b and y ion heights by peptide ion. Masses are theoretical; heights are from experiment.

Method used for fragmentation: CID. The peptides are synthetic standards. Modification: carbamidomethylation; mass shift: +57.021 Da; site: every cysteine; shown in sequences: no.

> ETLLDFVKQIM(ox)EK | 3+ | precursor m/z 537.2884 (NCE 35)
-----
m_z 396.718 i 9 ion y6++;
m_z 423.191 i 7 ion y3;
m_z 446.252 i 5 ion y7++;
m_z 473.766 i 1 ion b8++;
m_z 519.786 i 32 ion y8++;
m_z 577.300 i 100 ion y9++;
m_z 633.842 i 39 ion y10++;
m_z 664.333 i 4 ion y5;
m_z 690.384 i 11 ion y11++
-----

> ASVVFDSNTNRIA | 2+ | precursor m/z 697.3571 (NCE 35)
-----
m_z 258.145 i 2 ion b3;
m_z 357.213 i 6 ion b4;
m_z 359.240 i 2 ion y3;
m_z 473.283 i 4 ion y4;
m_z 504.282 i 4 ion b5;
m_z 568.788 i 4 ion y10++;
m_z 574.331 i 5 ion y5;
m_z 596.291 i 100 ion b11++;
m_z 618.323 i 2 ion y11++;
m_z 619.309 i 4 ion b6;
m_z 652.833 i 31 ion b12++;
m_z 661.839 i 1 ion y12++;
m_z 688.374 i 10 ion y6;
m_z 775.406 i 7 ion y7;
m_z 820.384 i 1 ion b8;
m_z 890.433 i 12 ion y8;
m_z 921.431 i 2 ion b9;
m_z 1035.474 i 1 ion b10;
m_z 1037.501 i 17 ion y9;
m_z 1136.569 i 4 ion y10;
m_z 1191.575 i 16 ion b11
-----

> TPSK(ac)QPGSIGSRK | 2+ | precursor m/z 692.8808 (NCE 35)
-----
m_z 286.140 i 1 ion b3;
m_z 303.214 i 2 ion y2;
m_z 413.209 i 1 ion b8++;
m_z 447.267 i 11 ion y4;
m_z 456.245 i 11 ion b4;
m_z 465.262 i 2 ion y9++;
m_z 541.777 i 1 ion b11++;
m_z 550.315 i 7 ion y10++;
m_z 560.352 i 5 ion y5;
m_z 584.304 i 38 ion b5;
m_z 593.831 i 37 ion y11++;
m_z 619.828 i 10 ion b12++;
m_z 642.357 i 21 ion y12++;
m_z 647.383 i 3 ion y6;
m_z 704.405 i 3 ion y7;
m_z 738.378 i 1 ion b7;
m_z 801.458 i 100 ion y8;
m_z 825.410 i 1 ion b8;
m_z 929.516 i 20 ion y9;
m_z 938.494 i 5 ion b9;
m_z 1082.548 i 1 ion b11;
m_z 1099.622 i 5 ion y10;
m_z 1186.654 i 6 ion y11;
m_z 1238.649 i 3 ion b12
-----

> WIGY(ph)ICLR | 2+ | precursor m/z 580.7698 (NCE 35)
-----
m_z 300.171 i 14 ion b2;
m_z 431.188 i 1 ion y6++;
m_z 448.234 i 4 ion y3;
m_z 487.730 i 2 ion y7++;
m_z 561.318 i 8 ion y4;
m_z 600.222 i 3 ion b4;
m_z 713.306 i 1 ion b5;
m_z 804.347 i 4 ion y5;
m_z 861.369 i 100 ion y6;
m_z 974.453 i 3 ion y7;
m_z 986.421 i 2 ion b7
-----

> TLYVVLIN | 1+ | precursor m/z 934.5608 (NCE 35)
-----
m_z 458.297 i 1 ion y4;
m_z 477.271 i 4 ion b4;
m_z 576.339 i 16 ion b5;
m_z 689.423 i 48 ion b6;
m_z 720.429 i 2 ion y6;
m_z 802.507 i 100 ion b7
-----

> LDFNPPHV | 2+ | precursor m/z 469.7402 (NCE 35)
-----
m_z 229.118 i 27 ion b2;
m_z 255.145 i 4 ion y2;
m_z 352.198 i 4 ion y3;
m_z 355.685 i 15 ion y6++;
m_z 376.187 i 9 ion b3;
m_z 411.201 i 5 ion b7++;
m_z 413.198 i 2 ion y7++;
m_z 449.251 i 100 ion y4;
m_z 490.230 i 33 ion b4;
m_z 563.294 i 21 ion y5;
m_z 587.282 i 1 ion b5;
m_z 710.362 i 60 ion y6;
m_z 825.389 i 9 ion y7
-----

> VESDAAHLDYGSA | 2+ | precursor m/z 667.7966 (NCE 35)
-----
m_z 229.118 i 14 ion b2;
m_z 234.108 i 5 ion y3;
m_z 355.659 i 1 ion b7++;
m_z 397.172 i 18 ion y4;
m_z 412.201 i 3 ion b8++;
m_z 431.177 i 5 ion b4;
m_z 469.714 i 3 ion b9++;
m_z 502.214 i 4 ion b5;
m_z 510.225 i 3 ion y10++;
m_z 512.199 i 8 ion y5;
m_z 551.246 i 12 ion b10++;
m_z 553.741 i 18 ion y11++;
m_z 573.251 i 13 ion b6;
m_z 579.757 i 29 ion b11++;
m_z 618.262 i 8 ion y12++;
m_z 623.273 i 100 ion b12++;
m_z 625.283 i 12 ion y6;
m_z 710.310 i 18 ion b7;
m_z 762.342 i 16 ion y7;
m_z 823.394 i 13 ion b8;
m_z 833.379 i 14 ion y8;
m_z 904.416 i 12 ion y9;
m_z 938.421 i 63 ion b9;
m_z 1019.443 i 5 ion y10;
m_z 1101.485 i 54 ion b10;
m_z 1106.475 i 54 ion y11;
m_z 1158.506 i 34 ion b11;
m_z 1235.517 i 3 ion y12;
m_z 1245.538 i 1 ion b12
-----

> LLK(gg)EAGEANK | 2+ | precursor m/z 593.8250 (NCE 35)
-----
m_z 227.175 i 5 ion b2;
m_z 261.156 i 6 ion y2;
m_z 332.193 i 12 ion y3;
m_z 461.235 i 5 ion y4;
m_z 469.313 i 40 ion b3;
m_z 480.741 i 100 ion y8++;
m_z 518.257 i 23 ion y5;
m_z 537.283 i 38 ion y9++;
m_z 589.294 i 1 ion y6;
m_z 598.356 i 1 ion b4;
m_z 669.393 i 10 ion b5;
m_z 718.337 i 51 ion y7;
m_z 726.414 i 2 ion b6;
m_z 855.457 i 8 ion b7;
m_z 926.494 i 6 ion b8;
m_z 960.474 i 29 ion y8;
m_z 1040.537 i 5 ion b9
-----